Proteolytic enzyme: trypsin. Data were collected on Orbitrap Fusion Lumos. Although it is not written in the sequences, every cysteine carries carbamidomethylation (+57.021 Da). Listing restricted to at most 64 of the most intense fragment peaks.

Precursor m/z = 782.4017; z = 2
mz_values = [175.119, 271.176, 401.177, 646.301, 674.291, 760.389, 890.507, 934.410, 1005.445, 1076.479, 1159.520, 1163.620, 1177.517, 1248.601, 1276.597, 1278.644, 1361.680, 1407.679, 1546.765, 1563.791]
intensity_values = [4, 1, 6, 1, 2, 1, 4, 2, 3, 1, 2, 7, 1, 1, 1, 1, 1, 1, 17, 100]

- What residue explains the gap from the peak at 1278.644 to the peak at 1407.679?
  The gap equals 129.035 and corresponds to glutamate (E), which has a residue mass of 129.043.

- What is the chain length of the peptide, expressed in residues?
  It contains 13 residues.

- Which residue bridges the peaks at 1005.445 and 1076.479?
  It works out to 71.034, which fits alanine (A) (residue mass 71.037).

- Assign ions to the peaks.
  [(175.12, "y1 +R"), (890.51, "y8"), (1163.62, "y10 +CL"), (1278.64, "y11 +D"), (1407.68, "y12 +E"), (401.18, "b3 +RED"), (674.29, "b5 +CL"), (934.41, "b7 +PY"), (1005.45, "b8 +A"), (1076.48, "b9 +A"), (1177.52, "b10 +T"), (1276.60, "b11 +V"), (271.18, "y2-NH3"), (1159.52, "b10-H2O"), (1248.60, "a11"), (1563.79, "precursor")]

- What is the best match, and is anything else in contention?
  REDCLPYAATVLR [0.99]

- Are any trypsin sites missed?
  The missed-cleavage count is 1, with no cut after R1.

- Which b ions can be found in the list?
  b3, b5, b7, b8, b9, b10 and b11.

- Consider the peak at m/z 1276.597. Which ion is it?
  m/z 1276.597 is due to b11, that is, the first 11 residues (REDCLPYAATV), charge 1+.